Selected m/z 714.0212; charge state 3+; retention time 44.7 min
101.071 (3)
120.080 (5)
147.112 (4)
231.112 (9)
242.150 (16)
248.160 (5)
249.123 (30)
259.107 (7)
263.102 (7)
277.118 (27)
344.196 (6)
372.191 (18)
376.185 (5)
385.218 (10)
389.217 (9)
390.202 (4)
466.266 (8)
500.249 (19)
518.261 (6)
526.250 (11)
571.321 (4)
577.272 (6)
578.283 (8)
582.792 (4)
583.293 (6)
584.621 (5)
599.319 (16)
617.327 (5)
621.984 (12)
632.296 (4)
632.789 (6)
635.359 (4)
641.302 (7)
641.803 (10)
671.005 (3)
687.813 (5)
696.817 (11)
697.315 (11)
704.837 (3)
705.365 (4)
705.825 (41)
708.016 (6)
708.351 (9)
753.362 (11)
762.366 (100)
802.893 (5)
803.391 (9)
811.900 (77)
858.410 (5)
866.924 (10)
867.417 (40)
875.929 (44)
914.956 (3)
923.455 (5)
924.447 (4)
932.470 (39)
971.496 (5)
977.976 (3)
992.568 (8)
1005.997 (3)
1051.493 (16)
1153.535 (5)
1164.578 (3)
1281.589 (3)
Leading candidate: EFLQVLEQTEC[Carbamidomethyl]QHLHTK
Reliability: secure
Other candidates: none found
PTMs: carbamidomethylation on C11 | Theoretical neutral mass: 2139.0419 Da | Precursor error: -0.1 ppm | Share of listed intensity explained: 83% | Cleavages seen: 13 of 16 | Measured neutral mass: 2139.042 Da
Interpreted peaks: 147.112 (y1), 248.160 (y2), 385.218 (y3), 635.359 (y5), 923.455 (y7), 1153.535 (y9), 577.272 (y9^2), 1281.589 (y10), 641.302 (y10^2), 705.825 (y11^2), 762.366 (y12^2), 811.900 (y13^2), 875.929 (y14^2), 932.470 (y15^2), 621.984 (y15^3), 1005.997 (y16^2), 671.005 (y16^3), 277.118 (b2), 390.202 (b3), 518.261 (b4), 617.327 (b5), 632.296 (y10-H2O^2), 632.789 (y10-NH3^2), 696.817 (y11-H2O^2), 697.315 (y11-NH3^2), 753.362 (y12-H2O^2), 802.893 (y13-H2O^2), 803.391 (y13-NH3^2), 866.924 (y14-H2O^2), 867.417 (y14-NH3^2), 259.107 (b2-H2O), 372.191 (b3-H2O), 500.249 (b4-H2O), 599.319 (b5-H2O), 249.123 (a2), 708.016 (precursor-H2O^3), 708.351 (precursor-NH3^3), 242.150 (internal-LQ), 389.217 (internal-FLQ), 101.071 (immonium Q), 120.080 (immonium F), 641.803 (y10^2 iso1)

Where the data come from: Fragmentation by HCD. The peptides are synthetic standards.